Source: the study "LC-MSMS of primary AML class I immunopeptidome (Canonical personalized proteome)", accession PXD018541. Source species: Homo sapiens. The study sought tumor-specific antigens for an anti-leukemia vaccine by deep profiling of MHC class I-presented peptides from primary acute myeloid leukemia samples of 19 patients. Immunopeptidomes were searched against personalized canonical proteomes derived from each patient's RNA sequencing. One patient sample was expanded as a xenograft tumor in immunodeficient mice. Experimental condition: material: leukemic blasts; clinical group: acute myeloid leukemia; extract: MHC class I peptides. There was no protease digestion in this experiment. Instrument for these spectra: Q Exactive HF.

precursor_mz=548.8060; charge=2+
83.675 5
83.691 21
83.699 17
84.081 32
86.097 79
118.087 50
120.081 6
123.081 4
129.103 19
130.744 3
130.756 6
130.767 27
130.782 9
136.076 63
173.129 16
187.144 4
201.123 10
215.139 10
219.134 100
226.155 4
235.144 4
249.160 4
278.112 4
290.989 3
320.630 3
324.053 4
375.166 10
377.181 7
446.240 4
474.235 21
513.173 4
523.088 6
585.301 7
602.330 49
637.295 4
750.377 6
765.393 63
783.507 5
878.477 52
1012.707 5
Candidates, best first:
- KPYNVYITV | 99%
Modifications: none | Formula: C53H81N11O14 | Calculated mass: 1095.5964 Da | Precursor error: +0.9 ppm | Share of listed intensity explained: 76% | Bonds covered: 5 of 8 | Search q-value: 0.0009 | From protein: 3-ketodihydrosphingosine reductase (KDSR, Q06136) | Position in protein: 205-213 | Species: Homo sapiens | Neutral mass: 1095.597 Da
Peak annotations: 219.134 (y2); 86.097 (imm(L/I)); 765.393 (b6); 136.076 (imm(Y)); 878.477 (b7); 118.087 (y1); 602.330 (b5); 84.081 (imm(K-NH3)); 474.235 (PYNV internal); 215.139 (IT internal); 201.123 (y2-H2O); 375.166 (PYN internal); 377.181 (YNV internal); 585.301 (b5-NH3); 750.377 (PYNVYI internal); 278.112 (YN internal); 637.295 (PYNVY internal); 226.155 (b2); 187.144 (IT-CO internal)